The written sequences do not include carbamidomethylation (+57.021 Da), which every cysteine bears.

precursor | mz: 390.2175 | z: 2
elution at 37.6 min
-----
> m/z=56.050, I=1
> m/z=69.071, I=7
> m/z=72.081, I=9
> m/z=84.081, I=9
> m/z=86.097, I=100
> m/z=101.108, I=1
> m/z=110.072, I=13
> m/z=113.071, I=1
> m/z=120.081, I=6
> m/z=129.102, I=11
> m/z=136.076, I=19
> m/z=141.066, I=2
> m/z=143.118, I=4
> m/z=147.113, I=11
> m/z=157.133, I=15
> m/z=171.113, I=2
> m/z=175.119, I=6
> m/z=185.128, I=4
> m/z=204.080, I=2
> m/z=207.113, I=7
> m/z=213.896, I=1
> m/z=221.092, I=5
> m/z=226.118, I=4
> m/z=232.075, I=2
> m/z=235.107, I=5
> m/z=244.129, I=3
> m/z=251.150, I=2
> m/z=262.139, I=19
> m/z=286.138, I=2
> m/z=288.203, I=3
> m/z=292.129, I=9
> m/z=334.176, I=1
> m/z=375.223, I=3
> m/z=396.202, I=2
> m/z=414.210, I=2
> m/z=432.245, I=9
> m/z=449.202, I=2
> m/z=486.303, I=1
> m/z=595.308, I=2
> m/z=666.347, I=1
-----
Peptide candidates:
1) IAYGLDK 70%
2) LAYGLDK 30%
Neutral mass: 778.420 Da
Annotation, assuming the first:
-----
> m/z=56.050, I=1 <?>
> m/z=69.071, I=7 <?>
> m/z=72.081, I=9 <?>
> m/z=84.081, I=9 <imm. K-NH3>
> m/z=86.097, I=100 <imm. L/I>
> m/z=101.108, I=1 <imm. K>
> m/z=110.072, I=13 <?>
> m/z=113.071, I=1 <?>
> m/z=120.081, I=6 <?>
> m/z=129.102, I=11 <y1-H2O>
> m/z=136.076, I=19 <imm. Y>
> m/z=141.066, I=2 <?>
> m/z=143.118, I=4 <internal GL-CO>
> m/z=147.113, I=11 <y1>
> m/z=157.133, I=15 <a2>
> m/z=171.113, I=2 <internal GL>
> m/z=175.119, I=6 <?>
> m/z=185.128, I=4 <b2>
> m/z=204.080, I=2 <?>
> m/z=207.113, I=7 <internal AY-CO>
> m/z=213.896, I=1 <?>
> m/z=221.092, I=5 <internal YG>
> m/z=226.118, I=4 <?>
> m/z=232.075, I=2 <?>
> m/z=235.107, I=5 <internal AY>
> m/z=244.129, I=3 <y2-H2O>
> m/z=251.150, I=2 <?>
> m/z=262.139, I=19 <y2>
> m/z=286.138, I=2 <internal GLD>
> m/z=288.203, I=3 <?>
> m/z=292.129, I=9 <internal AYG>
> m/z=334.176, I=1 <internal YGL>
> m/z=375.223, I=3 <y3>
> m/z=396.202, I=2 <?>
> m/z=414.210, I=2 <?>
> m/z=432.245, I=9 <y4>
> m/z=449.202, I=2 <internal YGLD>
> m/z=486.303, I=1 <?>
> m/z=595.308, I=2 <y5>
> m/z=666.347, I=1 <y6>
-----

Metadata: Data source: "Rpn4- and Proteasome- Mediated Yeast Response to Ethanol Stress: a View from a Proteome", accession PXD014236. Derived from Saccharomyces cerevisiae. Sample conditions: medium: YPD. Peptides were produced with trypsin as the protease. Spectra were acquired on Q Exactive HF.